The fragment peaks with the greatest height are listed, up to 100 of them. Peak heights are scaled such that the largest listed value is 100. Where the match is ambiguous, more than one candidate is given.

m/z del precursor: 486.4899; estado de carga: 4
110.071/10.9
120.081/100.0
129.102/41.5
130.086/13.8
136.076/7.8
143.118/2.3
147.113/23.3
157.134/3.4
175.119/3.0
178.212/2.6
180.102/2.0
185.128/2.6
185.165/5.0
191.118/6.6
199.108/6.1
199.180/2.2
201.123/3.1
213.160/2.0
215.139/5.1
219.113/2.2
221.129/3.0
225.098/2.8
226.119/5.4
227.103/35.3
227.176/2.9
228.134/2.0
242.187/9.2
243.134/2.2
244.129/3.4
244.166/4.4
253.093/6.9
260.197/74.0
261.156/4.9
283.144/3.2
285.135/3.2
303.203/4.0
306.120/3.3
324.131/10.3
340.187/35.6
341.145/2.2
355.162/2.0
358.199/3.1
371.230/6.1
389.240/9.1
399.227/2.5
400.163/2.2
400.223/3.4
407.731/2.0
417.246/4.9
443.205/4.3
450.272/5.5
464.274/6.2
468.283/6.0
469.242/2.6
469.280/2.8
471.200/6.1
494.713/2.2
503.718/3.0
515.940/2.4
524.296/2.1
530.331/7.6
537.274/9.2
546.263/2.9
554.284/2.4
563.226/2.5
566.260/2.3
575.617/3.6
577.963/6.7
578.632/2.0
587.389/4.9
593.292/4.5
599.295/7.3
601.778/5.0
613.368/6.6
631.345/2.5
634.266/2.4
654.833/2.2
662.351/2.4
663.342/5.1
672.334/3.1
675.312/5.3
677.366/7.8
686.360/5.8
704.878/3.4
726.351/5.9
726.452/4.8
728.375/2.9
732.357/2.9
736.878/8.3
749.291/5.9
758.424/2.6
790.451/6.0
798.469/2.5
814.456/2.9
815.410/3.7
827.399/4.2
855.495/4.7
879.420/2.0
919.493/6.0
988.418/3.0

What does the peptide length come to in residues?
Number of residues: 16.

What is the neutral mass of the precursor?
From (m/z − 1.00728) × 4 we get 1941.930 Da.

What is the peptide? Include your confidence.
FADHFYDKEIM[+15.9949]INGVK
Assignment confidence: near certain

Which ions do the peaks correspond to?
110.071	H immonium
120.081	F immonium
129.102	y_1-18
130.086	y_1-17
136.076	Y immonium
147.113	y_1
191.118	a_2
215.139	internal EI-28
219.113	b_2
225.098	internal DH-28
228.134	internal IN
243.134	internal EI
244.129	internal DK
253.093	internal DH
285.135	internal HF
303.203	y_3
324.131	internal ADH
371.230	internal KEI
400.163	internal DHF
400.223	y_4-17
417.246	y_4
443.205	a_4
471.200	b_4
524.296	y_9^2
530.331	y_5
537.274	y_13^3
563.226	internal DHFY
575.617	y_14^3
599.295	y_15^3
613.368	y_6-64
631.345	y_11-64^2
654.833	y_11-17^2
663.342	y_11^2
677.366	y_6
704.878	y_12-64^2
726.452	y_7-64
736.878	y_12^2
790.451	y_7
855.495	y_8-64
919.493	y_8